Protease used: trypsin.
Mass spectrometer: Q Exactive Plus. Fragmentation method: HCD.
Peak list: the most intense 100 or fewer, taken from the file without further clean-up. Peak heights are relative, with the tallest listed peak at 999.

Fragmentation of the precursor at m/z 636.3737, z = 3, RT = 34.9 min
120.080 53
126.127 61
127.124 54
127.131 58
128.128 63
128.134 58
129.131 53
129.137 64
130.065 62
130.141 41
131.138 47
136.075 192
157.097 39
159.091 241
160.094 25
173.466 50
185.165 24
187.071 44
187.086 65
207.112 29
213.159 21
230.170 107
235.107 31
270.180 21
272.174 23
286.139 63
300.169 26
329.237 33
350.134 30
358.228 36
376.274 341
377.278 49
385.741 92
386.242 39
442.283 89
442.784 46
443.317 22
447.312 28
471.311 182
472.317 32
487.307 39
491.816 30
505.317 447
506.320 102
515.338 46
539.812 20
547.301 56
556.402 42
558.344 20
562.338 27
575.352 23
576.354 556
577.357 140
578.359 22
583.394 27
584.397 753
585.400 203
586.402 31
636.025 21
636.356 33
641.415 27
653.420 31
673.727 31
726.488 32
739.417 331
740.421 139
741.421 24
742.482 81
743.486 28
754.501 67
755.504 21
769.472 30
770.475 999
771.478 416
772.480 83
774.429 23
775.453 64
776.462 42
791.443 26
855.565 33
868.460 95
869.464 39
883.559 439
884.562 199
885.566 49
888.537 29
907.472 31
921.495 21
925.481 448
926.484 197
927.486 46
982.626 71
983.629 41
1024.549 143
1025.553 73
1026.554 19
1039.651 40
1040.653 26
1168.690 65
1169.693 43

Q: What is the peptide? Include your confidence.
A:
1) (tmt)-GALIWIVGEYAEK(tmt) - 0.99

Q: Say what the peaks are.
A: 376.274 (y1); 505.317 (y2); 576.354 (y3); 739.417 (y4); 868.460 (y5); 925.481 (y6); 1024.549 (y7); 358.228 (b2); 471.311 (b3); 584.397 (b4); 770.475 (b5); 883.559 (b6); 982.626 (b7); 1039.651 (b8); 1168.690 (b9); 487.307 (y2-H2O); 558.344 (y3-H2O); 907.472 (y6-H2O); 443.317 (a3); 556.402 (a4); 742.482 (a5); 855.565 (a6); 157.097 (int(VG)); 185.165 (int(IV-CO)); 187.071 (int(GE)); 207.112 (int(YA-CO)); 213.159 (int(IV)); 235.107 (int(YA)); 270.180 (int(IVG)); 272.174 (int(IW-CO)); 286.139 (int(VGE)); 300.169 (int(IW)); 350.134 (int(GEY)); 136.075 (imm(Y)); 159.091 (imm(W)); 230.170 (cleaved tag); 126.127 (tag reporter); 127.124 (tag reporter); 127.131 (tag reporter); 128.128 (tag reporter); 128.134 (tag reporter); 129.131 (tag reporter); 129.137 (tag reporter); 130.141 (tag reporter); 131.138 (tag reporter); 160.094 (imm(W) M+1); 377.278 (y1 M+1); 472.317 (b3 M+1); 506.320 (y2 M+1); 577.357 (y3 M+1); 578.359 (y3 M+2); 585.400 (b4 M+1); 586.402 (b4 M+2); 740.421 (y4 M+1); 741.421 (y4 M+2); 743.486 (a5 M+1); 771.478 (b5 M+1); 772.480 (b5 M+2); 869.464 (y5 M+1); 884.562 (b6 M+1); 885.566 (b6 M+2); 926.484 (y6 M+1); 927.486 (y6 M+2); 983.629 (b7 M+1); 1025.553 (y7 M+1); 1026.554 (y7 M+2); 1040.653 (b8 M+1); 1169.693 (b9 M+1)

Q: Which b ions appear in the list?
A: b2, b3, b4, b5, b6, b7, b8 and b9.